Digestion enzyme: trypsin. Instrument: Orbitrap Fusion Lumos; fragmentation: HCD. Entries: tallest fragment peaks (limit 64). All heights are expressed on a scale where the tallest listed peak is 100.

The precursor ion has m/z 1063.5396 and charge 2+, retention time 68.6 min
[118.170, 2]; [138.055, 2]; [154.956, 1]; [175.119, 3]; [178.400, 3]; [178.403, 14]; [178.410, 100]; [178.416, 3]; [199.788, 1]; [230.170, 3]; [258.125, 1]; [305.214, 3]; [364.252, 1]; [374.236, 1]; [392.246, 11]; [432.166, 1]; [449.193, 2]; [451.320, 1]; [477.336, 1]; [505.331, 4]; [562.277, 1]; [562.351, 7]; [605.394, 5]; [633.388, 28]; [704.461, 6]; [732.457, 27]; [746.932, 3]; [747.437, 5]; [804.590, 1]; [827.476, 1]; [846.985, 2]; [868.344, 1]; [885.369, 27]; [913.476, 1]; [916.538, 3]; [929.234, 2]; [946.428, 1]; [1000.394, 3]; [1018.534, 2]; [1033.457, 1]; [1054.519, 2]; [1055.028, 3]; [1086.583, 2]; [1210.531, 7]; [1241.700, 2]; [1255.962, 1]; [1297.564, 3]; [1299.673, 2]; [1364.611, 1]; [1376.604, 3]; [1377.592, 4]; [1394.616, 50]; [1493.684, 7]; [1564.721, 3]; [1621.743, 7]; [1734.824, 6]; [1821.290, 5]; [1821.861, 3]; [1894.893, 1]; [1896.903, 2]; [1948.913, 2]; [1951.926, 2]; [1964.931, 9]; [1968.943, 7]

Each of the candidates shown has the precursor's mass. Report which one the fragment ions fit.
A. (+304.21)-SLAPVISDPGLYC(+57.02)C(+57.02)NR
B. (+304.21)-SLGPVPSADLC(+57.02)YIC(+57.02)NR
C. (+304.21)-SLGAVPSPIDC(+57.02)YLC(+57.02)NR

(C)
Per candidate, the matched b and y ions number 9 for A, 12 for B and 19 for C.

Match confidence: very strong
Matched peaks: y(1) = 175.12 | intact tag = 305.21 | a(1) = 364.25 | b(1) = 392.25 | y(3)-NH3 = 432.17 | y(3) = 449.19 | a(2) = 477.34 | b(2) = 505.33 | y(4) = 562.28 | b(3) = 562.35 | a(4) = 605.39 | b(4) = 633.39 | a(5) = 704.46 | b(5) = 732.46 | y(6)-NH3 = 868.34 | y(6) = 885.37 | b(7) = 916.54 | y(7) = 1000.39 | precursor-NH3^2+ = 1055.03 | y(9) = 1210.53 | b(10) = 1241.70 | y(10) = 1297.56 | y(11)-H2O = 1376.60 | y(11)-NH3 = 1377.59 | y(11) = 1394.62 | y(12) = 1493.68 | y(13) = 1564.72 | y(14) = 1621.74 | y(15) = 1734.82